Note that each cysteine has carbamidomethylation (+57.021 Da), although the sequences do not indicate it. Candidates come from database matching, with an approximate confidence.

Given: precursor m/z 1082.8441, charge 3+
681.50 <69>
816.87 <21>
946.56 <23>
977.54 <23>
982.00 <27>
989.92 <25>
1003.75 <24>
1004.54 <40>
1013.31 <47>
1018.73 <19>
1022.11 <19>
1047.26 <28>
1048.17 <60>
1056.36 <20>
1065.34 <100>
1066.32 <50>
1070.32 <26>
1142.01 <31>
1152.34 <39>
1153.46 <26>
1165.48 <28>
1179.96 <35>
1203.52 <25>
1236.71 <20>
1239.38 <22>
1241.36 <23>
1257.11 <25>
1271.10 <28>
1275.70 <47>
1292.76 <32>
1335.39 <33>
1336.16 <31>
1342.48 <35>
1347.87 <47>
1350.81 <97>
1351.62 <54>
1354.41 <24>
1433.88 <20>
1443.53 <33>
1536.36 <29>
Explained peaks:
1065.34 y8
1152.34 y9
1239.38 y10
1354.41 y11
681.50 b7
816.87 b15^2
946.56 b17^2
1003.75 b18^2
1271.10 b23^2
1335.39 b24^2
1443.53 b26^2
1047.26 b19^2 or y8-H2O
1536.36 b27^2 or y27-H2O^2
1066.32 y8+i
1153.46 y9+i
Best match: RAVLAGIYNTTELVMMQDSSPDFEDTWR picked at isotope +1
Confidence: 55%
Not ruled out: RAVLAGIYNTTELVMMQ[Deamidated]DSSPDFEDTWR - 20%; RAVLAGIYN[Deamidated]TTELVMMQDSSPDFEDTWR - 10%
Measured neutral mass: 3245.510 Da (M+1 peak)

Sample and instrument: The enzyme used for digestion was trypsin. Ions fragmented via CID. Fragment m/z values are accurate only to about 0.5.